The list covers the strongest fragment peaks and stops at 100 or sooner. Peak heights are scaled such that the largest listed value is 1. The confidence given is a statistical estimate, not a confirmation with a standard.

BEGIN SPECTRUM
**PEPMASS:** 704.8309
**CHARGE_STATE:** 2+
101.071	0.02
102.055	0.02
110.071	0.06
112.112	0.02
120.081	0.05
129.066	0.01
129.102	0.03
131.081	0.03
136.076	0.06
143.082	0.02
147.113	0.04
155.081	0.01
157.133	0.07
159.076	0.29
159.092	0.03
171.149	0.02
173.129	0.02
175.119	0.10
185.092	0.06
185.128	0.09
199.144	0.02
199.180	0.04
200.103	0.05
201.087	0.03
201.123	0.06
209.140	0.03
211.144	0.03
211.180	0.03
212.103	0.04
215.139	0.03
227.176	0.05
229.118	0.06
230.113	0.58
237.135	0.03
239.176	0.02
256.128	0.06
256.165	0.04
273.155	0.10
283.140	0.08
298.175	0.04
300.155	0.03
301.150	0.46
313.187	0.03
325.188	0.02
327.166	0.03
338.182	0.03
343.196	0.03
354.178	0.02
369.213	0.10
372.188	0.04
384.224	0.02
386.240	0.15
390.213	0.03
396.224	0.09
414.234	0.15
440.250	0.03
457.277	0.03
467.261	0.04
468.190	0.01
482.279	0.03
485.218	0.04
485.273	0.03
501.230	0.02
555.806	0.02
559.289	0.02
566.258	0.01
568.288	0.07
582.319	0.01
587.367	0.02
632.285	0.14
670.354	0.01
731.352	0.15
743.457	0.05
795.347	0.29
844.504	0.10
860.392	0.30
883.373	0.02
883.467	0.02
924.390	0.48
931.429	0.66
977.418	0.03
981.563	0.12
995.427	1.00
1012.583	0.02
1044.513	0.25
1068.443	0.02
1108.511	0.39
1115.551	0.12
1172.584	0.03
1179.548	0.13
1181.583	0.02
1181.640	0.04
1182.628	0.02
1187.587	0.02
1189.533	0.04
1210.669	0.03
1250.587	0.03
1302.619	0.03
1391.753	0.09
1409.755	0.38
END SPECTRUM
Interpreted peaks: 175.119 = y1; 338.182 = y2; 485.218 = y3; 632.285 = y4; 795.347 = y5; 924.390 = y6; 995.427 = y7; 1108.511 = y8; 1179.548 = y9; 1250.587 = y10; 159.076 = b2; 230.113 = b3; 301.150 = b4; 414.234 = b5; 485.273 = b6; 468.190 = y3-NH3; 568.288 = y4-CH4SO; 731.352 = y5-CH4SO; 860.392 = y6-CH4SO; 931.429 = y7-CH4SO; 977.418 = y7-H2O; 1044.513 = y8-CH4SO; 1115.551 = y9-CH4SO; 212.103 = b3-H2O; 283.140 = b4-H2O; 396.224 = b5-H2O; 467.261 = b6-H2O; 131.081 = a2; 273.155 = a4; 386.240 = a5; 457.277 = a6; 101.071 = internal-GA-CO; 129.066 = internal-GA; 143.082 = internal-AA; 157.133 = internal-AL-CO; 185.128 = internal-AL; 200.103 = internal-GAA; 201.087 = internal-AE; 256.165 = internal-AAL; 313.187 = internal-GAAL; 102.055 = E immonium; 120.081 = F immonium; 136.076 = Y immonium
Suggested sequence: TGAALAEYFM[Oxidation]YR
Match probability: 99%
Chemical formula: C64H93N15O19S; Precursor mass error: -1.4 ppm; Observed mass: 1407.647 Da; Order not shown by the fragments: T1-G2

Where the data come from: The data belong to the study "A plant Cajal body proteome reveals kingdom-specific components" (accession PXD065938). This one is from Nicotiana benthamiana. Conditions of this sample: material: leaf nuclear fractions and isolated Cajal bodies; extract: fluorescence-activated sorted nuclei and particles, crosslink reversed; method: label-free, Orbitrap Exploris 480, top20 HCD; pooled peak list. The sample was digested using trypsin. The software merged each recognised isotope cluster into one peak at charge 1.